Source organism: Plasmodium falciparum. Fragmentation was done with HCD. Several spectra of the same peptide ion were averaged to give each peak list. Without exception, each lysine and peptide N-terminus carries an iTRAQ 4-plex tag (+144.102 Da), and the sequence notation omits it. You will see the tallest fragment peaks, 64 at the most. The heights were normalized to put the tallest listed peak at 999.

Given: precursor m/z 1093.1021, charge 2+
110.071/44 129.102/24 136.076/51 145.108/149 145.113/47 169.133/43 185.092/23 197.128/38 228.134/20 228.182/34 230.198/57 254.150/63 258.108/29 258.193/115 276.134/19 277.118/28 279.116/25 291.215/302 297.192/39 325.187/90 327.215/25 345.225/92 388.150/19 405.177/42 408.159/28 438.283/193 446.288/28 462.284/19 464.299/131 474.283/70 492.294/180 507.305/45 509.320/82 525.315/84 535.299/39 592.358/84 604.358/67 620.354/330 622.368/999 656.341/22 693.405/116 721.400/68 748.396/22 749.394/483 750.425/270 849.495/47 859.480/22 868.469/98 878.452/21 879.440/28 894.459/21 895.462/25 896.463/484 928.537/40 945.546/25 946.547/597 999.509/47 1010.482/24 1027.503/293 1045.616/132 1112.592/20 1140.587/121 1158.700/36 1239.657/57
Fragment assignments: 291.22 -> y1 | 438.28 -> y2 | 525.32 -> y3 | 622.37 -> y4 | 693.41 -> y5 | 750.43 -> y6 | 849.50 -> y7 | 946.55 -> y8 | 1045.62 -> y9 | 1158.70 -> y10 | 258.19 -> b1 | 345.23 -> b2 | 492.29 -> b3 | 620.35 -> b4 | 749.39 -> b5 | 896.46 -> b6 | 1027.50 -> b7 | 1140.59 -> b8 | 1239.66 -> b9 | 507.31 -> y3-H2O | 604.36 -> y4-H2O | 928.54 -> y8-H2O | 327.22 -> b2-H2O | 474.28 -> b3-H2O | 878.45 -> b6-H2O | 879.44 -> b6-NH3 | 1010.48 -> b7-NH3 | 230.20 -> a1 | 464.30 -> a3 | 592.36 -> a4 | 721.40 -> a5 | 868.47 -> a6 | 999.51 -> a7 | 1112.59 -> a8 | 169.13 -> int VP-CO | 185.09 -> int PS | 197.13 -> int VP | 228.13 -> int VGA | 254.15 -> int PVG | 258.11 -> int QE | 276.13 -> int FQ | 277.12 -> int EF | 279.12 -> int FM | 325.19 -> int PVGA | 405.18 -> int FQE | 408.16 -> int EFM | 145.11 -> tag ion
Best candidate: LSFQEFMIVPVGAPSFK - 99%
Modifications: only the fixed ones
Share of listed intensity explained: 92%
Cleavages seen: 16 of 16
From protein: Enolase (ENO, Q8IJN7)
Location: 171-187
Organism: Plasmodium falciparum
Stretches of unproven order: none